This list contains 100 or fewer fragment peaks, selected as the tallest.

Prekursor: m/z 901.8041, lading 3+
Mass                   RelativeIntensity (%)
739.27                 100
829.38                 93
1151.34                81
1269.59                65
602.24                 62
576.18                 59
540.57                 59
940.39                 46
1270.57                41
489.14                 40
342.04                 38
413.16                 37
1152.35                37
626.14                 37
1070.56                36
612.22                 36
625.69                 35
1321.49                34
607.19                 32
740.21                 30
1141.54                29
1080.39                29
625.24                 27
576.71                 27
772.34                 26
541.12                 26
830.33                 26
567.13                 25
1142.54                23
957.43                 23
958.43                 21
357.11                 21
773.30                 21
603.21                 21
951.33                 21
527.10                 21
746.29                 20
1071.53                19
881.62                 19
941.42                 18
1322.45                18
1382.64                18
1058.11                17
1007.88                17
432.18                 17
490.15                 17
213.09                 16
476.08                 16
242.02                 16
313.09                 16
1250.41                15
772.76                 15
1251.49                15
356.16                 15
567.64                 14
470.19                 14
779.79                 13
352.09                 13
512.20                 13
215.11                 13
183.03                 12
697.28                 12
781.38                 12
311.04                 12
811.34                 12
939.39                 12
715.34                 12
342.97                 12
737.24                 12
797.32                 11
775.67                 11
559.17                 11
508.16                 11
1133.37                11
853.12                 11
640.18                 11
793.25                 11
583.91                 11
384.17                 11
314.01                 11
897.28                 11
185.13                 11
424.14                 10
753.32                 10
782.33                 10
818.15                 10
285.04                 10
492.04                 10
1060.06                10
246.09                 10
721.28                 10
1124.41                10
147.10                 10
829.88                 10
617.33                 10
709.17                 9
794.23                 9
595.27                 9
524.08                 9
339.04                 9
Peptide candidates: {"VHDSSVNPDEAVALGAAIQGGILGGEVK": 0.99}
Chemical formula: C116H191N33O41; Precursor mass error: +1.1 ppm; Share of listed intensity explained: 62%; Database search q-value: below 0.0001; Source protein: Chaperone protein DnaK (dnaK, Q114R4); Location: 355-382; Observed mass: 2702.390 Da; Order not shown by the fragments: V1-D3, S4-V6, P8-D9, G25-E26
Labelled peaks:
147.10,y1
246.09,y2
313.09,b6²⁺
352.09,b3
357.11,y3-H2O
432.18,y4
476.08,b9²⁺
489.14,y5
490.15,y5 isotope
508.16,b5-H2O
540.57,b10²⁺
576.18,b11²⁺
602.24,y6
603.21,y6 isotope
607.19,b6-H2O
625.24,b6
625.69,b12²⁺
697.28,y7-H2O
715.34,y7
739.27,b7
740.21,b7 isotope
746.29,b15²⁺
772.34,y8
811.34,y9-H2O
829.38,y9
939.39,y10-H2O
940.39,y10-NH3
941.42,y10-NH3 isotope
951.33,b9
957.43,y10
1070.56,y11
1071.53,y11 isotope
1080.39,b10
1133.37,b11-H2O or y24²⁺
1141.54,y12
1142.54,y12 isotope
1151.34,b11
1152.35,b11 isotope
1250.41,b12
1251.49,b12 isotope
1269.59,y14
1270.57,y14 isotope
1321.49,b13
1322.45,b13 isotope
1382.64,y15

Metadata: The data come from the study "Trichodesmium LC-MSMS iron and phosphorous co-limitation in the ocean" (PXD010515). Organism: Trichodesmium erythraeum IMS101. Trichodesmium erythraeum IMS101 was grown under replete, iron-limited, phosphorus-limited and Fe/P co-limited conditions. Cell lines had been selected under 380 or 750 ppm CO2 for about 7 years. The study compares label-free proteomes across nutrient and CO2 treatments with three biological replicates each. Experimental condition: strain: IMS101. For digestion, trypsin was used. Acquisition instrument: Orbitrap Fusion. Fragment masses are of low resolution, good to about 0.5 m/z.